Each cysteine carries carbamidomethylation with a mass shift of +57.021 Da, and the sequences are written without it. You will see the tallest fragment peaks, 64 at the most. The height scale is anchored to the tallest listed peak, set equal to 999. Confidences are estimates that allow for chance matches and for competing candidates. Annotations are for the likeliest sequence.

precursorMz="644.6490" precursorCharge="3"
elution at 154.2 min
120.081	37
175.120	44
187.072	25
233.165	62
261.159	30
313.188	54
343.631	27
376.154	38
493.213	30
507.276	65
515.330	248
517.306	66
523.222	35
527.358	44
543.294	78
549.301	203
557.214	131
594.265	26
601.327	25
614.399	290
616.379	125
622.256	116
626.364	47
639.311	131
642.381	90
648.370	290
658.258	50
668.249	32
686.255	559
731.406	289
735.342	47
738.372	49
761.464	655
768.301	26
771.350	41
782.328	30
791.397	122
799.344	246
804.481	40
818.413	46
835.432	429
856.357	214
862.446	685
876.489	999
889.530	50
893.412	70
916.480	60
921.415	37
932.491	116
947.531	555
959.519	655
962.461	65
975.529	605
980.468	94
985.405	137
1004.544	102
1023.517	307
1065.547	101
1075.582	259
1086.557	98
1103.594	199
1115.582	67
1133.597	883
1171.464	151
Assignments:
175.12: y(1) +R
515.33: y(4) +NII
614.40: y(5) +V
761.46: y(6) +F
876.49: y(7) +D
947.53: y(8) +A
1133.60: y(10) +GE
557.21: b(5)
686.26: b(6) +E
343.63: b(6)++
799.34: b(7) +I
856.36: b(8) +G
985.41: b(9) +E
1171.46: b(11) +AD
1115.58: y(10)-H2O
493.21: b(5)-CH4SO
622.26: b(6)-CH4SO
668.25: b(6)-H2O
735.34: b(7)-CH4SO
658.26: a(6)
771.35: a(7)
187.07: internal-GE
120.08: immonium F
Putative IDs:
- HSM[+15.9949]GQEIGEADFVNIIR [firm, 99%]
Modifications: oxidation on M3; Elemental formula: C82H130N24O28S; Theoretical neutral mass: 1930.9207 Da; Precursor mass error: +2.3 ppm; Intensity explained: 48%; Backbone bonds with an ion: 10 of 16; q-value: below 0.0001; Protein: Nucleolar protein 56 (BN1205_004330, B9PPQ9); Location: 268-284; Protein's organism: Toxoplasma gondii; Neutral mass: 1930.925 Da; Residues whose order the peaks leave open: H1-Q5, N14-I16
Likely also present: ALQLMDVTLQR, charge 2, m/z 644.36; its peaks: b(3) 313.19, y(4) 517.31, y(5) 616.38, y(6) 731.41, y(7) 862.45, y(8) 975.53, y(9) 1103.59

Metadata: Species listed for the study: Homo sapiens and Toxoplasma gondii RH. Infected human fibroblasts were lysed in cell lysis buffer. Proteins were stacked on a NuPAGE gel and digested in-gel with trypsin. NanoLC-MS/MS used a 200 cm µPAC column, a 360-min gradient and a Q Exactive HF. Conditions of this sample: strain: RH AP2XII-1 mAID / AP2XI-2 mAID; material: infected human foreskin fibroblast cells; genotype: AP2XII-1 and AP2XI-2 conditional double knockdown (auxin-inducible degron); treatment: indole-3-acetic acid (AP2 depletion); time: 48 h; medium: DMEM with 10% fetal bovine serum. The digesting enzyme was trypsin. Data were collected on Q Exactive HF.